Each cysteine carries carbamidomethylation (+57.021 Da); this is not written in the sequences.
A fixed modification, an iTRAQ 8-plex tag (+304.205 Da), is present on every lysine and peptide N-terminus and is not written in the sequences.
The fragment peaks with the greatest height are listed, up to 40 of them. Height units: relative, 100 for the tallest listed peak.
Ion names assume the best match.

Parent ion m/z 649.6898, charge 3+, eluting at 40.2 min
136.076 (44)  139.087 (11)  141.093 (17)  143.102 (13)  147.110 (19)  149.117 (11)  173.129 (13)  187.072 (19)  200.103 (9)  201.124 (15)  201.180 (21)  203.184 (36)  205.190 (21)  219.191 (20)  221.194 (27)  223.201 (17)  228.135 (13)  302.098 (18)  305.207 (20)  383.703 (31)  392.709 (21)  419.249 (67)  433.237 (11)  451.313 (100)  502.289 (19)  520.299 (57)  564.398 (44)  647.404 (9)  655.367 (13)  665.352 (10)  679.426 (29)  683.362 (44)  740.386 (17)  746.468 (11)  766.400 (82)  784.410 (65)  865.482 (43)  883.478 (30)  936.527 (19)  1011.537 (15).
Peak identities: y1 at 451.313 | y2 at 564.398 | y3 at 679.426 | y5 at 865.482 | y6 at 936.527 | b1 at 419.249 | b2 at 520.299 | b3 at 683.362 | b4 at 784.410 | b5 at 883.478 | b6 at 1011.537 | b2-H2O at 502.289 | b3-H2O at 665.352 | b4-H2O at 766.400 | a3 at 655.367 | internal TV-CO at 173.129 | internal GE at 187.072 | internal QA at 200.103 | internal TV at 201.124 | internal VQ at 228.135 | internal GED at 302.098 | Y immonium at 136.076
Shortlist:
* NTYTVQAGEDLK (confidence 99%)
Elemental formula: C71[13C]14H139N21[15N]2O28
Calculated monoisotopic mass: 1946.0570 Da
Precursor mass error: -4.9 ppm
Intensity explained: 70%
Bond coverage: 10 of 11
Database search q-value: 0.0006
Observed mass: 1946.048 Da
Peptide ends: one end was not made by the enzyme

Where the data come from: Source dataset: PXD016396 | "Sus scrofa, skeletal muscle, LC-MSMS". Species sampled: Sus scrofa domesticus. Weaned piglets were fed a control diet (1.31% lysine), a lysine-deficient diet (0.83%), or a lysine-deficient diet followed by rescue with the control level, to test whether satellite cells and the mTORC1 pathway mediate lysine-driven muscle growth. Longissimus dorsi muscle from day 28 was analysed by 8-plex iTRAQ proteomics, with the three diet groups multiplexed in each run. Conditions of this sample: run type: fraction series; strain: Duroc x Landrace x Large White crossbred; material: longissimus dorsi skeletal muscle; multiplexed diets: control (1.31% lysine), lysine deficiency (0.83% lysine), lysine rescue, pooled reference; fraction: 8. Digest: trypsin. Fragmentation was carried out by HCD, with Orbitrap Fusion as the instrument.